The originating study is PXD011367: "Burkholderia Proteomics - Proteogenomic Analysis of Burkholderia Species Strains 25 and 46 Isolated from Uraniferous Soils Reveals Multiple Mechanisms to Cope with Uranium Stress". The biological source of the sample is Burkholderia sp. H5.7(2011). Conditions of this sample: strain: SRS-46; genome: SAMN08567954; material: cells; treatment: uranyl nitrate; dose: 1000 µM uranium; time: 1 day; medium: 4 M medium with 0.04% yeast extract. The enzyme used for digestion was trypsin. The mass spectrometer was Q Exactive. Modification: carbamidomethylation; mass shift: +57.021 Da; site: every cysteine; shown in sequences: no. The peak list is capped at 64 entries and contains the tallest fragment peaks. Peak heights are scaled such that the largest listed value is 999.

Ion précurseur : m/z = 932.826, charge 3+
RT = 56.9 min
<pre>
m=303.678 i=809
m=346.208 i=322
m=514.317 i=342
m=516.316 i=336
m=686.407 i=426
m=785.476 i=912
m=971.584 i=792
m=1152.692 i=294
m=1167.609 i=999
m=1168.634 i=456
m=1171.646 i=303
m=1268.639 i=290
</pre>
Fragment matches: 1167.609 [b10+], 785.476 [y9+], 971.584 [y11+], 1168.634 [y24++], 686.407 [y8+], 516.316 [y6+], 346.208 [y4+], 1171.646 [y13+], 1268.639 [b11+]
Peptide: AMEEPLRQIVTNGGEEASVVVAAVAAGK (prob. 0.90)
Matched intensity: 77%; Cleavages seen: 9 of 27; Neutral mass: 2795.456 Da